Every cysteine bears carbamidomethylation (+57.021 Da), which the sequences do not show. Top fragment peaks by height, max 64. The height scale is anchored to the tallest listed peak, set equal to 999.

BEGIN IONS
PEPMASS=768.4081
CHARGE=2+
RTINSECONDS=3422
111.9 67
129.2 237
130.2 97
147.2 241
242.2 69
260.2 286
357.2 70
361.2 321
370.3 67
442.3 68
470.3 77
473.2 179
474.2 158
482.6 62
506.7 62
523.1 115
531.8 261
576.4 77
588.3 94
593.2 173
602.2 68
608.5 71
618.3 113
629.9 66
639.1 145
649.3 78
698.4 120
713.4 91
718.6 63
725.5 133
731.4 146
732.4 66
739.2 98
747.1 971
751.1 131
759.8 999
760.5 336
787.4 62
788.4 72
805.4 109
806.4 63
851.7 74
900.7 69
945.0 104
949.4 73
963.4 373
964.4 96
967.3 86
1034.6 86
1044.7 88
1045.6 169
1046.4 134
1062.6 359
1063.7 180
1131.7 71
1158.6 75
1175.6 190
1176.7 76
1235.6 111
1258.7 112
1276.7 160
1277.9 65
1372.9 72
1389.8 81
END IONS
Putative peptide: (carb)-YRETPDSAVITLK 50%
Observed mass: 1534.802 Da
Peak identities: 147.2 y(1); 242.2 y(2)-H2O; 260.2 y(2); 357.2 y(7)-H2O++; 361.2 y(3); 531.8 b(9)++; 576.4 b(4)-NH3; 588.3 b(10)++; 593.2 b(4); 639.1 b(11)++; 713.4 y(7)-H2O; 731.4 y(7); 732.4 y(7) 13C; 759.8 prec-H2O++; 787.4 b(6)-H2O; 788.4 b(6)-NH3; 805.4 b(6); 806.4 b(6) 13C; 963.4 b(8); 964.4 b(8) 13C; 1044.7 y(10); 1045.6 b(9)-NH3; 1046.4 b(9)-NH3 13C; 1062.6 b(9); 1063.7 b(9) 13C; 1158.6 b(10)-NH3; 1175.6 b(10); 1176.7 b(10) 13C; 1258.7 b(11)-H2O; 1276.7 b(11); 1277.9 b(11) 13C; 1389.8 b(12)

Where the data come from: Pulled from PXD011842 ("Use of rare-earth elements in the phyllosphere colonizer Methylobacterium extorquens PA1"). Sample source (organism): Methylorubrum extorquens PA1. Experimental condition: strain: PA1; material: bacterial cells. Proteins were cut into peptides with trypsin. Data were collected with HCD fragmentation on Orbitrap Fusion. The fragment scans are low resolution (about ±0.5 m/z).